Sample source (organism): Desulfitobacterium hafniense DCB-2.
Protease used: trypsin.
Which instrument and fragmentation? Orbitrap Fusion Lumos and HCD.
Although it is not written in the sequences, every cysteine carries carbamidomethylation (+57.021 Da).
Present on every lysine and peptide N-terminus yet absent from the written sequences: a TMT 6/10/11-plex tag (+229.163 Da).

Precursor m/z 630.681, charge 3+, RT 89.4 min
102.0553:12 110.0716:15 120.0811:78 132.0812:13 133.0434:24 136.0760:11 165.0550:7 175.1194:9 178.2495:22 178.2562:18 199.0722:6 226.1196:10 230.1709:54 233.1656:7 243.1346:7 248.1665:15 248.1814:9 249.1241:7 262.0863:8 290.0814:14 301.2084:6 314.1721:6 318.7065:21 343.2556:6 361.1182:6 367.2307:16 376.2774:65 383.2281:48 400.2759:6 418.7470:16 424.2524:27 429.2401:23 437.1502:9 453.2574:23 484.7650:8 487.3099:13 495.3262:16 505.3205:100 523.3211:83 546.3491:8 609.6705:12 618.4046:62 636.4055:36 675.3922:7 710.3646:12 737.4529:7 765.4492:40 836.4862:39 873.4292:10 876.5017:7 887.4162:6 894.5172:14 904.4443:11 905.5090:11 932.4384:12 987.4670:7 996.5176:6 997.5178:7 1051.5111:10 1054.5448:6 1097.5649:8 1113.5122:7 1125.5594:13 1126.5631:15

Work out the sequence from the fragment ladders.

Precursor at m/z 630.681 and 3+, hence neutral mass 1889.021 Da.

From a start of water plus a proton (19.018), the y ions read from the C-terminal end:
y1 376.2774: +357.2596 = K(+229.16)
y2 505.3205: +129.0431 = E
y3 618.4046: +113.0841 = L/I
y5 894.5172: +276.1126 = a gap that could be E + F
y6 1054.5448: +160.0276 = C(+57.02)
Whole peptide (MH+) minus the last y ion: 835.48 = residues not identified by this step

Starting from a proton (1.007), the b series reads from the N-terminus:
b1 367.2307: +366.2234 = H with the terminal +229.16
b2 424.2524: +57.0217 = G
b3 523.3211: +99.0687 = V
b4 636.4055: +113.0844 = L/I
b5 765.4492: +129.0437 = E
b6 836.4862: +71.0370 = A
b7 996.5176: +160.0314 = C(+57.02)
b8 1125.5594: +129.0418 = E

Across the two ladders, b 1125.5594 to the complement of y 618.4046: 147.07 = F

Match: HGVLEACEFLEK, calculated mass 1889.012 Da. Telling L from I takes more than these masses.

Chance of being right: 0.99
Peak annotations:
102.0553,imm E
110.0716,imm H
120.0811,imm F
133.0434,imm C(cam)
230.1709,tag ion
243.1346,internal-LE
262.0863,internal-CE-CO
290.0814,internal-CE
314.1721,internal-LEA
318.7065,b4++
361.1182,internal-EAC
367.2307,b1+
376.2774,y1+
383.2281,b5++
418.7470,b6++
424.2524,b2+
437.1502,internal-CEF
487.3099,y2-H2O+
495.3262,a3+
505.3205,y2+
523.3211,b3+
618.4046,y3+
636.4055,b4+
737.4529,a5+
765.4492,b5+
836.4862,b6+
876.5017,y5-H2O+
894.5172,y5+
996.5176,b7+
997.5178,b7+ isotope
1054.5448,y6+
1097.5649,a8+
1125.5594,b8+
1126.5631,b8+ isotope